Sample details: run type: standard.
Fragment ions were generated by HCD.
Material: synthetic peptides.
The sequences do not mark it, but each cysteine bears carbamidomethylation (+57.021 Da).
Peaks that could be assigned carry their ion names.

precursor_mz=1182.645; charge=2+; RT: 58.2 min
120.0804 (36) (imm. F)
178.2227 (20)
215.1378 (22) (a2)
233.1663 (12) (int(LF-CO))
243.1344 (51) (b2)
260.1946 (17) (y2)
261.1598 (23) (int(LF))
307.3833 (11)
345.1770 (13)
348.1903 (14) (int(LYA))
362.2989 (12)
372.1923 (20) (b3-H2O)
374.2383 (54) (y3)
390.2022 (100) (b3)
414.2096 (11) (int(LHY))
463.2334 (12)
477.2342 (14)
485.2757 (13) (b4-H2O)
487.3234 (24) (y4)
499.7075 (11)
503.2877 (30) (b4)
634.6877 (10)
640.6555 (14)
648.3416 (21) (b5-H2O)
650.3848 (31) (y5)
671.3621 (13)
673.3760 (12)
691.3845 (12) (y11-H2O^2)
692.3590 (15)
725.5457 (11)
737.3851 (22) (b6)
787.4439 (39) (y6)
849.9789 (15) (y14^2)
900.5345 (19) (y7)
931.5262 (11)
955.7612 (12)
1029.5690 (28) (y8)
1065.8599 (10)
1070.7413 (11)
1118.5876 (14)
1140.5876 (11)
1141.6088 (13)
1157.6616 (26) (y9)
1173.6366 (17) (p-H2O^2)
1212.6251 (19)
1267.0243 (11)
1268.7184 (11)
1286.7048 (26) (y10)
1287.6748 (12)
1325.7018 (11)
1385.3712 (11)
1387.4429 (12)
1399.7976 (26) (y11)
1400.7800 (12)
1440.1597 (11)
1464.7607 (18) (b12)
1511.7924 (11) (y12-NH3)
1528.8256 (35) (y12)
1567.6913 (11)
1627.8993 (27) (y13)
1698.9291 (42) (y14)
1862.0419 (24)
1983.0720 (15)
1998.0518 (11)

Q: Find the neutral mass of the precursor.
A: 2363.275 Da, obtained as 2 × (m/z − 1.00728).

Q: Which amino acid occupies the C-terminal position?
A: K, lysine.

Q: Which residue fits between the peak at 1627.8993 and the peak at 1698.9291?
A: Taking the difference yields 71.0298, in agreement with alanine (A), residue mass 71.0371.

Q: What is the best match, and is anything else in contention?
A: ELFLYAVELEKELHYINLK - 99%

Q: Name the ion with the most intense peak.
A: m/z 390.2022 is due to b3, that is, the first 3 residues (ELF), charge 1+.